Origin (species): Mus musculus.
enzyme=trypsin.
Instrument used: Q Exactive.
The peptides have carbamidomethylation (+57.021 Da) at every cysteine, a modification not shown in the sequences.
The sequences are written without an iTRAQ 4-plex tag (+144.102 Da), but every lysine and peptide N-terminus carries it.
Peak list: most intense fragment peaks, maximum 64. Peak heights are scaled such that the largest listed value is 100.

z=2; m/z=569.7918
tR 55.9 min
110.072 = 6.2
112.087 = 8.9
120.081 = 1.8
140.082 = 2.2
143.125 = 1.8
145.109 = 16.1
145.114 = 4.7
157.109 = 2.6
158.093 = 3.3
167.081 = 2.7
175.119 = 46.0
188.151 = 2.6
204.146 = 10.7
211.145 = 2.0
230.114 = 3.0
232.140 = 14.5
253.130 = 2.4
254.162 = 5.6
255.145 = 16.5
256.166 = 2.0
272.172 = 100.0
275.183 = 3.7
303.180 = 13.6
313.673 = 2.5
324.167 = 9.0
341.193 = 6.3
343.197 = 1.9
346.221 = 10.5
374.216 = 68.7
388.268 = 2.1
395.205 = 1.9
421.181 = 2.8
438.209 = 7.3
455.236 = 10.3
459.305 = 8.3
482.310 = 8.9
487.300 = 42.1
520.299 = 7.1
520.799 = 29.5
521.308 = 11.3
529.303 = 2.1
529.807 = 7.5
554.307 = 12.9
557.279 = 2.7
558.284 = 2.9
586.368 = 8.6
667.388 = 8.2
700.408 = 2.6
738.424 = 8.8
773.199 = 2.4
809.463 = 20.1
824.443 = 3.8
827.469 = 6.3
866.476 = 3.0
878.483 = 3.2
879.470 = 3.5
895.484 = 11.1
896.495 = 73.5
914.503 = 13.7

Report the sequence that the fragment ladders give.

The precursor has m/z 569.7918 and charge 2+, which gives a neutral mass of 1137.569 Da.

b-ion series, N-terminus onward, starting at 1.007 (a proton):
b1 232.140: +231.133 = S with the terminal +144.10
b2 303.180: +71.040 = A
b3 374.216: +71.036 = A
b4 487.300: +113.084 = L/I
b5 586.368: +99.068 = V
b6 700.408: +114.040 = N
Gap from the last b ion to MH+ - H2O: 420.16 = a stretch that the mass alone does not identify

From these steps alone: SAALVN[420.16 Da]. Each L may be isoleucine.

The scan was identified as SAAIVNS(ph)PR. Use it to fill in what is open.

S(ph)PR weighs 420.152, for the gap of 420.16.
Its calculated mass is 1137.567 Da, and the precursor gives 1137.569.

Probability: 0.99
Labelled peaks: {"175.119": "y1", "272.172": "y2", "232.140": "b1", "303.180": "b2", "374.216": "b3", "487.300": "b4", "586.368": "b5", "700.408": "b6", "157.109": "y1-H2O", "158.093": "y1-NH3", "254.162": "y2-H2O", "255.145": "y2-NH3", "341.193": "y3-H3PO4", "455.236": "y4-H3PO4", "554.307": "y5-H3PO4", "667.388": "y6-H3PO4", "738.424": "y7-H3PO4", "809.463": "y8-H3PO4", "204.146": "a1", "275.183": "a2", "346.221": "a3", "459.305": "a4", "520.799": "parent-H3PO4^2+", "256.166": "internal AAI", "112.087": "imm(R-NH3)", "145.109": "whole tag"}